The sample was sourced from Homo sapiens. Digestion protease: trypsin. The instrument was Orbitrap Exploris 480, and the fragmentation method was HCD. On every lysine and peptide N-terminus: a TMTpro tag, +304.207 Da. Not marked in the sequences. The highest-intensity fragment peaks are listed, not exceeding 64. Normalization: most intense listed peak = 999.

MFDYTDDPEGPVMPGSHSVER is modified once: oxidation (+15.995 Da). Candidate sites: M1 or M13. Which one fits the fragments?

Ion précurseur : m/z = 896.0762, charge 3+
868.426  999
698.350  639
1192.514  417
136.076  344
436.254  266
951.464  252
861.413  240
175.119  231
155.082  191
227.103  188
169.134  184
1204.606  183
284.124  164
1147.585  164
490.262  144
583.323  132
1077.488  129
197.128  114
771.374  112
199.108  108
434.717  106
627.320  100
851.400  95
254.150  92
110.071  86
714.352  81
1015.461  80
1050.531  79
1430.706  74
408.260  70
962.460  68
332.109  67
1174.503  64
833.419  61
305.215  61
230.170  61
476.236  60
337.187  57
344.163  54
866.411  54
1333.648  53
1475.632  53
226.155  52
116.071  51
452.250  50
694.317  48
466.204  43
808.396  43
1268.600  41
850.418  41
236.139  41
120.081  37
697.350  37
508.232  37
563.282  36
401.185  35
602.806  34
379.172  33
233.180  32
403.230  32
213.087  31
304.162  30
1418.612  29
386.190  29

The modification is on M13: MFDYTDDPEGPVM[+15.9949]PGSHSVER. Take b1 at 436.254, b3 at 698.350 and b7 at 1192.514: this evidence fits M13 and not M1.

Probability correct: 99%
Peak assignments: {"y8": 868.426, "b3": 698.350, "b7": 1192.514, "imm. Y": 136.076, "b1": 436.254, "y9-CH4SO": 951.464, "b4": 861.413, "y1": 175.119, "GP internal": 155.082, "PE internal": 227.103, "PV-CO internal": 169.134, "y12-CH4SO": 1204.606, "PEG internal": 284.124, "y11-CH4SO": 1147.585, "y4": 490.262, "b2": 583.323, "b6": 1077.488, "PV internal": 197.128, "y7": 771.374, "PE-CO internal": 199.108, "y8 2+": 434.717, "y5": 627.320, "y8-NH3": 851.400, "GPV internal": 254.150, "imm. H": 110.071, "y6": 714.352, "y9": 1015.461, "y10-CH4SO": 1050.531, "y14-CH4SO": 1430.706, "a1": 408.260, "b5": 962.460, "TDD internal": 332.109, "b7-H2O": 1174.503, "a4": 833.419, "tag ion": 305.215, "y9-CH4SO 2+": 476.236, "PVM[+15.9949] internal": 344.163, "y13-CH4SO": 1333.648, "b10": 1475.632, "PGSHS internal": 466.204, "y12": 1268.600, "y8-H2O": 850.418, "imm. F": 120.081, "y9 2+": 508.232, "GPVM[+15.9949] internal": 401.185, "PGSH internal": 379.172, "y3": 403.230, "DP internal": 213.087, "y2": 304.162, "b9": 1418.612, "y7 2+": 386.190}